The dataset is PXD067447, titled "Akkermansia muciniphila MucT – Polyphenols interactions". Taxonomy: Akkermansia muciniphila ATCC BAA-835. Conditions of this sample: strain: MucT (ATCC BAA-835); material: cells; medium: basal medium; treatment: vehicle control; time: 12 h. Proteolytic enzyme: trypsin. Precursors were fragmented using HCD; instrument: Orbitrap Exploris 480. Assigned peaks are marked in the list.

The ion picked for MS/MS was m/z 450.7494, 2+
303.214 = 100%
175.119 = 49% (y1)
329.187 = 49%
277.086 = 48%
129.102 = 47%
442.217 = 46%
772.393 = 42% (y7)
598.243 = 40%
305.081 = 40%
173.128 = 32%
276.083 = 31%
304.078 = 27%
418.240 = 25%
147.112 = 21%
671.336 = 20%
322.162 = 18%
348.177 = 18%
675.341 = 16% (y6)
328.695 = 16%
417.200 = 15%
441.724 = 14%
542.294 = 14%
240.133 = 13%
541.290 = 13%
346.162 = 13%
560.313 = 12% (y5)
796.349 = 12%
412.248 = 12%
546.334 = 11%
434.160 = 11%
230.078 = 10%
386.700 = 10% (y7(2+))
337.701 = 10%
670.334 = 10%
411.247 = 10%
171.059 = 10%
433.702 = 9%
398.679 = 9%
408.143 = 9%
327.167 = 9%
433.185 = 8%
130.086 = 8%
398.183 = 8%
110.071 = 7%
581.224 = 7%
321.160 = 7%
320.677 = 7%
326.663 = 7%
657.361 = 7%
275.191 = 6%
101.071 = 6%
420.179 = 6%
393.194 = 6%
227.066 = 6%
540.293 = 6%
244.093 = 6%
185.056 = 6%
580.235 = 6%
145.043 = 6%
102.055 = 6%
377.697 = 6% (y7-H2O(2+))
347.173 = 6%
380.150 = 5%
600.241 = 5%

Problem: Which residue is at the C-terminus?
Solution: That is arginine (R).

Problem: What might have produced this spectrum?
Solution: KPDTVANR
Reliability: 99%

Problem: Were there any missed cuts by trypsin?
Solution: Missed cleavages: none.